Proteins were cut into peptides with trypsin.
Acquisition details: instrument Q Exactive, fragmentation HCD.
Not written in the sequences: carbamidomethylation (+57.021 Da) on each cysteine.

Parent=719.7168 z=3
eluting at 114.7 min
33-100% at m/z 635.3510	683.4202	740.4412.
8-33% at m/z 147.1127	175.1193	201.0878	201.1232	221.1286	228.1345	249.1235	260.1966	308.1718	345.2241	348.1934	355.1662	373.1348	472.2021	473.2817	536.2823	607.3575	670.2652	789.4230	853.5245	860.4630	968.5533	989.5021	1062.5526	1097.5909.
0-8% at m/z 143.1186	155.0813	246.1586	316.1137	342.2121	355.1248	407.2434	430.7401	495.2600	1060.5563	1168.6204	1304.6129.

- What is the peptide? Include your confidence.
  {"GIHVEVPGAEAEN[Deamidated]LGPLQVAR": "near certain"}

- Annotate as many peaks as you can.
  {"y1": 175.1193, "y2": 246.1586, "y3": 345.2241, "y4": 473.2817, "y6": 683.4202, "y6²⁺": 342.2121, "y7": 740.4412, "y8": 853.5245, "y9": 968.5533, "y10": 1097.5909, "y11": 1168.6204, "b3": 308.1718, "b4": 407.2434, "b5": 536.2823, "b6": 635.3510, "b8": 789.4230, "b9": 860.4630, "b9²⁺": 430.7401, "b10": 989.5021, "b10²⁺": 495.2600, "b11": 1060.5563, "b13": 1304.6129, "a2": 143.1186, "a6": 607.3575, "PG internal": 155.0813, "AE internal": 201.0878, "QV internal": 228.1345, "AEN[Deamidated] internal": 316.1137}

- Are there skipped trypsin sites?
  No, none.